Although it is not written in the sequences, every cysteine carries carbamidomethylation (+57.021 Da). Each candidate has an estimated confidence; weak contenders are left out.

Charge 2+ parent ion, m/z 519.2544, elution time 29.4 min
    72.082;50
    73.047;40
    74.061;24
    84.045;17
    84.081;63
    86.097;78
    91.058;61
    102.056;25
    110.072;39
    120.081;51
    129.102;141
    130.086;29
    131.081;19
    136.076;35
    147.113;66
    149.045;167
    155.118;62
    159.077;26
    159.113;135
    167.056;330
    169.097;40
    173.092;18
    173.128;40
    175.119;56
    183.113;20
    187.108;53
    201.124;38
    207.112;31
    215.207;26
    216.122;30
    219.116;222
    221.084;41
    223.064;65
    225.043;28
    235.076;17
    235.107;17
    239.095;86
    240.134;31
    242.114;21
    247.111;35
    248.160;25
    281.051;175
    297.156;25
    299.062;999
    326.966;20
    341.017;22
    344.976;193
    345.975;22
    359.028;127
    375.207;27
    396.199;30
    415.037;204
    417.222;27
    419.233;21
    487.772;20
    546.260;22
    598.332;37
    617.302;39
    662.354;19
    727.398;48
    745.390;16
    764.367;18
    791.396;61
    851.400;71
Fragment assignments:
m/z 72.082: imm(V)
m/z 84.045: imm(E-H2O)
m/z 102.056: imm(E)
m/z 120.081: imm(F)
m/z 159.113: a_2
m/z 169.097: b_2-H2O
m/z 175.119: y_1
m/z 187.108: b_2
m/z 417.222: y_4
m/z 546.260: y_5
m/z 617.302: y_6
m/z 764.367: y_7
m/z 851.400: y_8
Rank 1: SVSFAEGGQR
Confidence in the match: 0.90
Molecular formula: C43H68N14O16; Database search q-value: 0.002; Taxon: Ectocarpus siliculosus; Precursor neutral mass: 1036.494 Da; Residues the ladder does not order: S1-V2, G7-Q9

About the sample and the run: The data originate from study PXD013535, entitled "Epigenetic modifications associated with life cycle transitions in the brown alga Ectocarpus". The specimen is from Ectocarpus siliculosus. The digesting enzyme was trypsin. Spectra were recorded on Q Exactive HF-X using HCD fragmentation.